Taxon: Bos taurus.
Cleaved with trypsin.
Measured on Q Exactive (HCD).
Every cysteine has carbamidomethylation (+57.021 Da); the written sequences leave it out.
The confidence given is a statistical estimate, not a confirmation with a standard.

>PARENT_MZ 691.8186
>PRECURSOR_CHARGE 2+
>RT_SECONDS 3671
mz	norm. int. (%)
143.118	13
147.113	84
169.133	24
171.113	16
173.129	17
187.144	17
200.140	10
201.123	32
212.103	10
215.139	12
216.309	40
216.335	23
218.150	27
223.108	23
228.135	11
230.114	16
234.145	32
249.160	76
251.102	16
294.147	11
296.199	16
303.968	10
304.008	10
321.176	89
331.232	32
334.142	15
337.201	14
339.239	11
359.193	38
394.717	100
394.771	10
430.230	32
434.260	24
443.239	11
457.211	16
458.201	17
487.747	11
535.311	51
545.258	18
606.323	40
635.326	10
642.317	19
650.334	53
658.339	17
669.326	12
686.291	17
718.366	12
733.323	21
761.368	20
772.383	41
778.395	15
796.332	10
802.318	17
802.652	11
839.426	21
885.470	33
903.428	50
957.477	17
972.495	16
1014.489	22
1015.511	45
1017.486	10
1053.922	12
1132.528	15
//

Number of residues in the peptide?
Residue count: 11.

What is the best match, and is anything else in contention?
YSTQGLFEYM(ox)K (prob. 99%)

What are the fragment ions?
147.113 y1, 223.108 a2, 251.102 b2, 294.147 y2, 334.142 b3-H2O, 457.211 y3, 669.326 y5-CH4SO, 733.323 y5, 839.426 y7-CH4SO, 903.428 y7, 1132.528 y9

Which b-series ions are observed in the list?
b2.

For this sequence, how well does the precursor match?
Since the calculated m/z is 691.8185, the error works out to +0.2 ppm.

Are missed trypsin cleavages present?
None present.